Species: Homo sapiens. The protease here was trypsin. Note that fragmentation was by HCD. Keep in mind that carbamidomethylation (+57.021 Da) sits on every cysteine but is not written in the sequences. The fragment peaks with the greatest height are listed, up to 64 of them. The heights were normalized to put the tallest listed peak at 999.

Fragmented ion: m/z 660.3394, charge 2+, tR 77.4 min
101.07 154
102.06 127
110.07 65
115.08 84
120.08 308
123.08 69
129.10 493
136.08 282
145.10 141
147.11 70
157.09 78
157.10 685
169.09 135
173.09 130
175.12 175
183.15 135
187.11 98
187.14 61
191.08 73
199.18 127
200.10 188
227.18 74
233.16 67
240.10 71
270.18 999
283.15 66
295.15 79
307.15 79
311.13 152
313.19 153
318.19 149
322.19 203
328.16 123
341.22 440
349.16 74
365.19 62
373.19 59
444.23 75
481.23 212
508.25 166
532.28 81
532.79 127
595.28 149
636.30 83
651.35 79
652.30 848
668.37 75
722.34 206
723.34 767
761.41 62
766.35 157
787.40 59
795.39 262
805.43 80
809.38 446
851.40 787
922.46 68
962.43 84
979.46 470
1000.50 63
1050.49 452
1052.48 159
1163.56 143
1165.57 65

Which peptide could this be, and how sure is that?
* (carb)-LLAQQAGSGEFR (0.99)

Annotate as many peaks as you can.
101.07: Q immonium, 102.06: E immonium, 120.08: F immonium, 129.10: a1, 157.10: b1, 175.12: y1, 200.10: internal AQ, 270.18: b2, 313.19: internal LAQ, 322.19: y2, 328.16: internal AQQ, 341.22: b3, 481.23: y9-H2O++, 508.25: y4, 595.28: y5, 651.35: b6-NH3, 652.30: y6, 668.37: b6, 723.34: y7, 795.39: b8-NH3, 851.40: y8, 962.43: y9-NH3, 979.46: y9, 1050.49: y10

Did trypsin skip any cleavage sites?
Missed sites: 0.

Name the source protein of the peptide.
Coiled-coil domain-containing protein 85C (CCDC85C, A6NKD9), residues 286 to 297.

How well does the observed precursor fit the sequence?
The calculated value is m/z 660.3388, and the resulting error is +1.0 ppm.

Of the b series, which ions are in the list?
b1, b2, b3 and b6.